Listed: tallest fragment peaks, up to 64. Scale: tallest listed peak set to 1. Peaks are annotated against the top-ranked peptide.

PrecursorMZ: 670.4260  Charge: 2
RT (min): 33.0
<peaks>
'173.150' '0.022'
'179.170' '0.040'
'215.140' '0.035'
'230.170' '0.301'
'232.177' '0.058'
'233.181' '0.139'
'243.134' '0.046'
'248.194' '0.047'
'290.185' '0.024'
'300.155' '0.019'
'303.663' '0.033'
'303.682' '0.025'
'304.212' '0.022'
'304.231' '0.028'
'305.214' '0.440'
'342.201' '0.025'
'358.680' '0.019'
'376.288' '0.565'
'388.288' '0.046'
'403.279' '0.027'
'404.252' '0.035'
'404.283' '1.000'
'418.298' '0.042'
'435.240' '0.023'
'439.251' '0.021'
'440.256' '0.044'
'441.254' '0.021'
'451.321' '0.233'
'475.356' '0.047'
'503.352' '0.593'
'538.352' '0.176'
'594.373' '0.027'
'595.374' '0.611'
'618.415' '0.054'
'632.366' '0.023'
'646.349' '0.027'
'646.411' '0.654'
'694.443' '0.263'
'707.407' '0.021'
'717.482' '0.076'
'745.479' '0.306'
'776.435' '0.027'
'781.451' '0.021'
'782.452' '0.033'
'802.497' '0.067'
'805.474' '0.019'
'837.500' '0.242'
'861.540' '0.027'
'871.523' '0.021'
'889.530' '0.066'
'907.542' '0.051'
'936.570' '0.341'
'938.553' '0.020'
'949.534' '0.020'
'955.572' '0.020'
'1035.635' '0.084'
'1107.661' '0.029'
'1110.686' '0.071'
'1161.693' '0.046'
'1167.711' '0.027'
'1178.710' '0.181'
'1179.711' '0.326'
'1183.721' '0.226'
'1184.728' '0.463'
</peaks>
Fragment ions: 215.140 = internal VE(+14.02)-CO | 243.134 = internal VE(+14.02) | 300.155 = internal E(+14.02)VG | 305.214 = whole tag | 342.201 = internal VE(+14.02)V | 376.288 = a1 | 404.283 = b1 | 451.321 = y1 | 475.356 = a2 | 503.352 = b2 | 538.352 = y2 | 595.374 = y3 | 618.415 = a3 | 646.411 = b3 | 694.443 = y4 | 717.482 = a4 | 745.479 = b4 | 802.497 = b5 | 837.500 = y5 | 861.540 = a6 | 871.523 = b6-H2O | 889.530 = b6 | 936.570 = y6
Leading candidate: (+304.21)-VVE(+14.02)VGSK(+304.21) (high, 90%)
Modified residues: a TMTpro tag on the N-terminus, methylation on E3 and a TMTpro tag on K7
Formula: C48[13C]14H108N10[15N]4O17
Mass error: +0.5 ppm
Intensity explained: 68%
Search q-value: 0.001
Source protein: Pyruvate kinase PKM (PKM, P14618)
Position in protein: 167-173
Order not fixed by the main ion series: none

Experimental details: The sample was sourced from Homo sapiens. Sample details: material: cells; health: childhood B cell precursor acute lymphoblastic leukemia; extract: soluble protein after heat treatment; fraction: 56. Peptides were produced with trypsin as the protease. Which instrument and fragmentation? Q Exactive HF and HCD.